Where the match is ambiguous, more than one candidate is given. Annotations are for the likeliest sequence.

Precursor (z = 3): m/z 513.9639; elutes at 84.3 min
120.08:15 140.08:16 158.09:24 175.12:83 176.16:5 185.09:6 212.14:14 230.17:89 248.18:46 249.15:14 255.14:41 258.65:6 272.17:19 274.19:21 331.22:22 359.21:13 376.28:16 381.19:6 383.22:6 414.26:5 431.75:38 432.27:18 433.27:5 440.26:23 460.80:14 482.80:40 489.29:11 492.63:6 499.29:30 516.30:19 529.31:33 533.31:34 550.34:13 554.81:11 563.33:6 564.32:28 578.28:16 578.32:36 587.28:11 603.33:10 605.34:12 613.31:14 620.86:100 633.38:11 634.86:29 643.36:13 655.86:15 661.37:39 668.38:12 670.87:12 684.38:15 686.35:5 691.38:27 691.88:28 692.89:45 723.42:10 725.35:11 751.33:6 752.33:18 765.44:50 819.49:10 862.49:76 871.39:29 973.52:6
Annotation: cleaved tag 230.17 | y1 175.12 | y8-NH3 862.49 | y7-NH3 765.44 | y2-NH3 255.14 | b4 661.37 | y8-NH3++ 431.75 | b9++ 578.32 | b3 533.31 | y5 529.31 | b10++ 634.86 | y1-NH3 158.09 | y8++ 440.26 | b1 331.22 | y2 272.17 | b2 432.27 | b4-H2O 643.36 | y11++ 605.34 | y6-NH3 668.38 | a4 633.38 | y10++ 554.81 | y7-NH3++ 383.22 | b2-H2O 414.26
Assignment: (tmt)-TTTQPPRGSIPR - 99%
Elemental formula: C63[13C]4H115N20[15N]O20 | Error: -2.1 ppm | Intensity explained: 50% | Cleavages seen: 8 of 11

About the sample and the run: Material from Homo sapiens was analysed. Digestion protease: trypsin. Instrument and fragmentation method: Q Exactive, HCD.